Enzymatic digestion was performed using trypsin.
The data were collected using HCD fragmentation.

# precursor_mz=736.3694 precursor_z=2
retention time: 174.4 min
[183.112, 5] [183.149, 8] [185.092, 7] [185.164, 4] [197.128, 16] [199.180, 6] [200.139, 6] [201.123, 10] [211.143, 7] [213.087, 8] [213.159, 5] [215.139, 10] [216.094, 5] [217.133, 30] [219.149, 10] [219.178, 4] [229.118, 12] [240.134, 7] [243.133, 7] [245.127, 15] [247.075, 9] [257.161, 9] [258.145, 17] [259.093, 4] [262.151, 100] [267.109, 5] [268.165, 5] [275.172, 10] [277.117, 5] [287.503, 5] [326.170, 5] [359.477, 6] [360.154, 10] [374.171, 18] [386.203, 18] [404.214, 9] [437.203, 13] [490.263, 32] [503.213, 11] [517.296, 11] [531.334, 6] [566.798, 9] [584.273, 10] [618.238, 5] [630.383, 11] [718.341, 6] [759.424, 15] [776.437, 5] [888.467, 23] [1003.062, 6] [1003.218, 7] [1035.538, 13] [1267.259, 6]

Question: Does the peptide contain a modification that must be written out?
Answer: Yes: cyclisation to pyroglutamate on the N-terminus.

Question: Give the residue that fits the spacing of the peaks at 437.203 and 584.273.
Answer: With a residue mass of 147.068, phenylalanine (F) matches the gap of 147.070.

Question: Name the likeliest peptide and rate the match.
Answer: [Gln->pyro-Glu]-QIDPFEEILEQK (prob. 99%)

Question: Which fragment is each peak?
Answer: 197.128: a2, 257.161: y2-H2O, 258.145: y2-NH3, 275.172: y2, 326.170: IDP internal, 360.154: DPF internal, 374.171: PFE internal, 386.203: y3-H2O, 404.214: y3, 437.203: b4, 503.213: PFEE internal, 517.296: y4, 566.798: y9++, 584.273: b5, 630.383: y5, 759.424: y6, 888.467: y7, 1035.538: y8

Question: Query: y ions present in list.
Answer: y2, y3, y4, y5, y6, y7, y8 and y9.

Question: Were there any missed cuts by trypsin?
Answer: No site was missed.